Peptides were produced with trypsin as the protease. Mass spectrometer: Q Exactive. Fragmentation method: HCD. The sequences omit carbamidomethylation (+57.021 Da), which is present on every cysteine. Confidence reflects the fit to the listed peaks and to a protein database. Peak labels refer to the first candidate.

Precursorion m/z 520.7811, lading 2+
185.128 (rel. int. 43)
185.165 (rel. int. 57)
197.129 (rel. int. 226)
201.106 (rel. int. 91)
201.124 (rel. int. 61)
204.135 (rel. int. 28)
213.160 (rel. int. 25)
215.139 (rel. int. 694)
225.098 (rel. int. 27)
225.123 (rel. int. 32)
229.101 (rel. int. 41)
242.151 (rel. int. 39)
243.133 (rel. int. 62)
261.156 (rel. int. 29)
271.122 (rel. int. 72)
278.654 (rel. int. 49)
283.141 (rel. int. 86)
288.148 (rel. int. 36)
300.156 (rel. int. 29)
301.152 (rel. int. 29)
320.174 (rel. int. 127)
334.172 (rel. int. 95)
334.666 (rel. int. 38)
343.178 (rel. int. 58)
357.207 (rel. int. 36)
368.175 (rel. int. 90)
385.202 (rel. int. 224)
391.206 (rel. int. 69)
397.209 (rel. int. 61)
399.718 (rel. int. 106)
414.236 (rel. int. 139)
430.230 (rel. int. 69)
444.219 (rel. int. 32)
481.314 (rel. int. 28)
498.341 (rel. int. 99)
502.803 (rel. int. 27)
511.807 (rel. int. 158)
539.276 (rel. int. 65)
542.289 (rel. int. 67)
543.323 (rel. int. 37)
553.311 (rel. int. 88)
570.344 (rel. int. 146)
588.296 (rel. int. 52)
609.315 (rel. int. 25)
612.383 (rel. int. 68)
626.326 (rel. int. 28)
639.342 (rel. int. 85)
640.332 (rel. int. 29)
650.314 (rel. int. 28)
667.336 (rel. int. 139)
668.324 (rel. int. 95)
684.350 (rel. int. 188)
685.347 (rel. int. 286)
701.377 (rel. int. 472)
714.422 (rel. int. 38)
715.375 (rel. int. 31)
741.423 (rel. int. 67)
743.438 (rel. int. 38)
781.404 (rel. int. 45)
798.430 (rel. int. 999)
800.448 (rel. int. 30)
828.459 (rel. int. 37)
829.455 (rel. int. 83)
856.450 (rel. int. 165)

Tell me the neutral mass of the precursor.
M = (m/z − 1.00728) × 2 = 1039.548 Da.

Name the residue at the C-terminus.
Residue: leucine or isoleucine (L/I).

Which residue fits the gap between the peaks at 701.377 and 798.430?
The peaks are 97.053 apart, matching proline (P) with residue mass 97.053.

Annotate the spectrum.
414.236 [y4], 701.377 [y6 +MR], 798.430 [y7 +P], 399.718 [y7(2+)], 243.133 [b2 +EI], 781.404 [b7], 391.206 [b7(2+)], 242.151 [y2-H2O], 300.156 [y3-NH3], 397.209 [y4-NH3], 553.311 [y5-NH3], 684.350 [y6-NH3], 225.123 [b2-H2O], 609.315 [b5-H2O], 215.139 [a2], 201.106 [internal PM-CO], 229.101 [internal PM], 283.141 [internal PGQ], 288.148 [internal MR], 385.202 [internal PMR], 539.276 [internal PMRPG], 667.336 [internal PMRPGQ]

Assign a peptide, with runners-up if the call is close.
- EIPMRPGQL (near certain, 99%)

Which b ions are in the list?
b2 and b7.

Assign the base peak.
m/z 798.430 represents y7, namely the last 7 residues (PMRPGQL), charge 1+.